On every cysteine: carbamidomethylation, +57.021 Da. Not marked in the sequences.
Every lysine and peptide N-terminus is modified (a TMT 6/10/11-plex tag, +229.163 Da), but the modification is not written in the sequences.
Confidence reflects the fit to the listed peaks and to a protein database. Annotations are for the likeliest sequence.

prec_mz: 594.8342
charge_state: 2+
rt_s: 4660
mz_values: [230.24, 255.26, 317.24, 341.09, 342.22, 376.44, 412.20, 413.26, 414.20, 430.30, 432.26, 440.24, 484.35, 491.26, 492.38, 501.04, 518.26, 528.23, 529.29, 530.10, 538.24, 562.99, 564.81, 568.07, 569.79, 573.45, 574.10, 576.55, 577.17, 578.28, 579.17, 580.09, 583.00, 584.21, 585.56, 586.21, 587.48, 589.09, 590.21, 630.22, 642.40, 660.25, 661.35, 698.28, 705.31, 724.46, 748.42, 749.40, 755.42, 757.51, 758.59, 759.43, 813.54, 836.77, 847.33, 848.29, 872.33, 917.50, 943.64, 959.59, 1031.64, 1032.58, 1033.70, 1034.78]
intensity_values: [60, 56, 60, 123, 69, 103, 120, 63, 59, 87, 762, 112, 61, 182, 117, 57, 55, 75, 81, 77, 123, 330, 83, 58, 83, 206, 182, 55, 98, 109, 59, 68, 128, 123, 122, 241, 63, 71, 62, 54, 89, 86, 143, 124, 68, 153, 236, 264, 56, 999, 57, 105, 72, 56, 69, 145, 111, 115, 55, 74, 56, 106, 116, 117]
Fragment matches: y3 at 432.26, y5 at 660.25, y6 at 759.43, y7 at 872.33, b1 at 317.24, b2 at 430.30, b3 at 529.29, b4 at 642.40, b5 at 757.51, b6 at 917.50, y2-17 at 255.26, b2-18 at 412.20, b5 13C at 758.59
Best hit: SLVLDCPR
Confidence in the match: 0.99
Other contenders: nothing close
PTMs: only the fixed ones
Molecular formula: C48[13C]4H90N13[15N]O15S
Monoisotopic mass: 1187.6535 Da
Matched intensity: 33%
Backbone bonds with an ion: 6 of 7
Observed mass: 1187.654 Da

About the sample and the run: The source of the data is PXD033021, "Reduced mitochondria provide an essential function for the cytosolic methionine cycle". The sample under study is from Paratrimastix pyriformis. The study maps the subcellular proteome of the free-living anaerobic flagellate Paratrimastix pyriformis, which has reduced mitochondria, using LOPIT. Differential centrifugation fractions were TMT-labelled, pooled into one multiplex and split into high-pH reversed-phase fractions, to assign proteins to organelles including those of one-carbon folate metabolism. Recorded for this sample: material: cells; tmt channels: differential centrifugation subcellular fractions (LOPIT). The protein sample was treated with trypsin for digestion. The peptide ions were fragmented by CID; the mass spectrometer was Orbitrap Fusion. Fragment masses are of low resolution, good to about 0.5 m/z.